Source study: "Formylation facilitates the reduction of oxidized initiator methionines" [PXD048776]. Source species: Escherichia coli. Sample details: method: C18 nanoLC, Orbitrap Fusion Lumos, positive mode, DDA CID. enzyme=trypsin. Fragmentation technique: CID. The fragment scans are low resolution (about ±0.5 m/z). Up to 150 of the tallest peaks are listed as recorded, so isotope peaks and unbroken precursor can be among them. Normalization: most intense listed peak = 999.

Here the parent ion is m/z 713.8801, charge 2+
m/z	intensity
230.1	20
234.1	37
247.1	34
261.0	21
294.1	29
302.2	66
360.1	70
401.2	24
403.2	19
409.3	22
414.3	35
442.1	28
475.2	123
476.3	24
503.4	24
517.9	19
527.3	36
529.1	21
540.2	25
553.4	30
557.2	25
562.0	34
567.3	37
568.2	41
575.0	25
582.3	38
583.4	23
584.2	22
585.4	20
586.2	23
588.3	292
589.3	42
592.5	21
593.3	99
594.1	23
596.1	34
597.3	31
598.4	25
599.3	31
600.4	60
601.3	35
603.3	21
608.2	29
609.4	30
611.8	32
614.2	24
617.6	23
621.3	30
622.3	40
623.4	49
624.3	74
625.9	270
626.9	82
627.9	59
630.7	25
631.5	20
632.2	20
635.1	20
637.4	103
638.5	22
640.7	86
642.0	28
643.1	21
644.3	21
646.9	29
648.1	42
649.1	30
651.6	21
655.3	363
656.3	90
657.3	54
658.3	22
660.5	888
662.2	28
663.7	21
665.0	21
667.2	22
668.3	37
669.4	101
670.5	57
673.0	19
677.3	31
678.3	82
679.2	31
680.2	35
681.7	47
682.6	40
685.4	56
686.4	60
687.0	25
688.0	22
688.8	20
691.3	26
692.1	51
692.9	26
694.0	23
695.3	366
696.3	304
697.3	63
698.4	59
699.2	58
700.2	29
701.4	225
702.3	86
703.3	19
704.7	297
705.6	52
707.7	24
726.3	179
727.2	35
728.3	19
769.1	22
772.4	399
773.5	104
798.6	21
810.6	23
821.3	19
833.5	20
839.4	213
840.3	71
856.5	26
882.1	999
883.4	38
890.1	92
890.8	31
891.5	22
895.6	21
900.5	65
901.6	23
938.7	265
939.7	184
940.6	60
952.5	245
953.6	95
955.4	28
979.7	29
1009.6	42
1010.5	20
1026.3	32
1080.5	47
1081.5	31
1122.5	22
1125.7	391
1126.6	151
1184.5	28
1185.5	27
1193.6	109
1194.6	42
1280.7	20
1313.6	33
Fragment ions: y3 (234.1) | y6 (475.2) | y7 (588.3) | y8 (701.4) | y9 (772.4) | y11 (900.5) | y13 (1125.7) | b3 (302.2) | b5 (527.3) | b7 (655.3) | b8 (726.3) | b9 (839.4) | b10 (952.5) | b11 (1009.6) | b12 (1080.5) | b13 (1193.6) | b14 (1280.7) | b6-NH3 (567.3) | b7-H2O (637.4) | prec-H2O^2 (704.7) | y6 iso1 (476.3) | y7 iso1 (589.3) | b7-H2O iso1 (638.5) | b7 iso1 (656.3) | y8 iso1 (702.3) | b8 iso1 (727.2) | y9 iso1 (773.5) | b9 iso1 (840.3) | y11 iso1 (901.6) | b10 iso1 (953.6) | b12 iso1 (1081.5) | y13 iso1 (1126.6) | b13 iso1 (1194.6)
ID: SDVPQGAAILGAISGA - 0.99
Mods: none
Elemental formula: C61H103N17O22
Mass error: -0.5 ppm
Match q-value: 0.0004
Source protein: Fructose-bisphosphate aldolase class 2 (fbaA, P0AB72)
Taxon: Escherichia coli
Precursor neutral mass: 1425.746 Da
Peptide ends: one end was not made by the enzyme